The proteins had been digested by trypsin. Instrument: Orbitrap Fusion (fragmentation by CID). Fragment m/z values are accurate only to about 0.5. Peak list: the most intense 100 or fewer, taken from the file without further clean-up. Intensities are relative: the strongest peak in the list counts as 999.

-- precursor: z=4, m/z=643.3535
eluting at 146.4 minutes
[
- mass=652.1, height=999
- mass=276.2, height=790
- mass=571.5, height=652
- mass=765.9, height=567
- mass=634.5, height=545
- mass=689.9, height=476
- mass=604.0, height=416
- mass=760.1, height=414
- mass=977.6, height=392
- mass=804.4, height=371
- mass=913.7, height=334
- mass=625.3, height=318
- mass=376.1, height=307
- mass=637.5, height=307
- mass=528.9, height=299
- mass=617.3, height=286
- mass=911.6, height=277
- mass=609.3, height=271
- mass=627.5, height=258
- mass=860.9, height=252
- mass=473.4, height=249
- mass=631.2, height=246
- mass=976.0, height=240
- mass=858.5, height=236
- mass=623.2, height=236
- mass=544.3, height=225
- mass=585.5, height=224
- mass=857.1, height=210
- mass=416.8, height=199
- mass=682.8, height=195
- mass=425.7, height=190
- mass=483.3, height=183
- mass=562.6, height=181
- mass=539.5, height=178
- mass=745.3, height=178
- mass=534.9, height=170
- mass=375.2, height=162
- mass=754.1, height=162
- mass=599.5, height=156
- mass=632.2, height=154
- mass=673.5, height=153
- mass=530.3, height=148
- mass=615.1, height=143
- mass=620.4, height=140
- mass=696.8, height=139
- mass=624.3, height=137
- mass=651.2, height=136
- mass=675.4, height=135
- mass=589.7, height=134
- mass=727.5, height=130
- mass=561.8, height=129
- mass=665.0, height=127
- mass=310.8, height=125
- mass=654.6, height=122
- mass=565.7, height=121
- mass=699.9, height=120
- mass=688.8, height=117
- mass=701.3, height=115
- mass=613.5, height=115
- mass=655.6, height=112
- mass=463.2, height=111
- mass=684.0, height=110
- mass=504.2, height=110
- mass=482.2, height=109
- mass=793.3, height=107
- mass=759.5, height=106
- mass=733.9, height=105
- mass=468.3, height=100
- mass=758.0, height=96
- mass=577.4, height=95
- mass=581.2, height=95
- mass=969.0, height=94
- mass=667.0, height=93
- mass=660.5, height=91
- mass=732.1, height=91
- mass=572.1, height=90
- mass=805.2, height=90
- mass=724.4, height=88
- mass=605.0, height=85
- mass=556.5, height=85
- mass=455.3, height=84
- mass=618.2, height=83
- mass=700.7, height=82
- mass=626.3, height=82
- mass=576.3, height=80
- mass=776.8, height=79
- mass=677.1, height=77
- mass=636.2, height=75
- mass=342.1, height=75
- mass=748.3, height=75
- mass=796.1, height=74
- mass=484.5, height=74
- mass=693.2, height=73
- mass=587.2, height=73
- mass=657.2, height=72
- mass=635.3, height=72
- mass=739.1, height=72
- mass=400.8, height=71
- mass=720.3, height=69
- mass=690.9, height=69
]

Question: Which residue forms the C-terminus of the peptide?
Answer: Arginine (R)

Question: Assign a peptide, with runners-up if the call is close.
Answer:
- (+229.16)-PGVHETLNEIQHQLQLLDTR | 99%

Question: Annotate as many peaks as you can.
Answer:
y2 276.2
b4^2+ 310.8
a3 455.3
b3 483.3
y4 504.2
b8^2+ 539.5
b9^2+ 604.0
y5 617.3
y5 isotope 618.2
b4 620.4
b10^2+ 660.5
y11^2+ 682.8
b16^3+ 689.9
b11^2+ 724.4
y6 745.3
b18^3+ 765.9
y13^2+ 804.4
b13^2+ 857.1
y7 858.5
y14^2+ 860.9
y15^2+ 911.6
b14^2+ 913.7
y16^2+ 976.0
b15^2+ 977.6